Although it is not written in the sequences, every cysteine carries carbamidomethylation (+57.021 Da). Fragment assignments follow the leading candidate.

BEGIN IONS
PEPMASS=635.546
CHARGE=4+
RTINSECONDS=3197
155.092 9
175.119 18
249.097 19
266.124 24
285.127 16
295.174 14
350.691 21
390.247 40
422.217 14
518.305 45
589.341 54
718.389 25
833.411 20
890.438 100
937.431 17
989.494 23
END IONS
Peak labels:
  175.119 y1 +R
  390.247 y3 +SK
  518.305 y4 +Q
  589.341 y5 +A
  295.174 y5^2
  718.389 y6 +E
  833.411 y7 +D
  890.438 y8 +G
  989.494 y9 +V
  266.124 b2 +HQ
  422.217 b4 +GV
  285.127 b5^2 +M(+15.99)
  350.691 y6-H2O^2
  249.097 b2-NH3
Hits:
#1 HQGVM(+15.99)VGM(+15.99)GQKDSYVGDEAQSKR (near certain)
Theoretical neutral mass: 2538.1591 Da
Matched intensity: 94%

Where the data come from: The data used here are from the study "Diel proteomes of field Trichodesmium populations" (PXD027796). Recorded for this sample: organism: Trichodesmium; material: colonies of mixed morphology; setting: open ocean surface, subtropical Atlantic; extract: SDS protein extract, tryptic digest. Peptides were produced with trypsin as the protease. Acquisition was done on Q Exactive HF.